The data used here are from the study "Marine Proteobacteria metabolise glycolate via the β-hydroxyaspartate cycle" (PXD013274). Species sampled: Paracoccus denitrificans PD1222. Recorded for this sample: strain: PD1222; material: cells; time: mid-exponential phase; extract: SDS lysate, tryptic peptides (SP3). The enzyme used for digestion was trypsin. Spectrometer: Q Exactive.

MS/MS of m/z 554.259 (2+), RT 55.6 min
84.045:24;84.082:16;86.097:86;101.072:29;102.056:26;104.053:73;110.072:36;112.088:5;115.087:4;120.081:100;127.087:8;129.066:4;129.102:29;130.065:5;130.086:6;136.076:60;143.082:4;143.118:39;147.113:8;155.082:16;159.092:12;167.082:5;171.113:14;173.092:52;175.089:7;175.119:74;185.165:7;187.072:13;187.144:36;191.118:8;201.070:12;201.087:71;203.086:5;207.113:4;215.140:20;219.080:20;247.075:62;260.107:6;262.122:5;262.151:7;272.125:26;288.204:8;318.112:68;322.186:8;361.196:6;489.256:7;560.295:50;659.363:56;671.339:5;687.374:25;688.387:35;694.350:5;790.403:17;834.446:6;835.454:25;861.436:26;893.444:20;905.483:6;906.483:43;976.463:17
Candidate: MDAMVAQWR [firm]
Modified residues: none
Chemical formula: C47H74N14O13S2
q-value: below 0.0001
Protein: Transcriptional regulator, TetR family (Pden_1491, A1B247)
Position in protein: 176-184
Organism: Paracoccus denitrificans
Measured neutral mass: 1106.503 Da
Ion assignments: 175.119 y1, 361.196 y2, 489.256 y3, 560.295 y4, 659.363 y5, 790.403 y6, 861.436 y7, 976.463 y8, 247.075 b2, 318.112 b3, 219.080 a2, 84.045 Q-NH3 immonium, 101.072 Q immonium, 104.053 M immonium, 112.088 R-NH3 immonium, 159.092 W immonium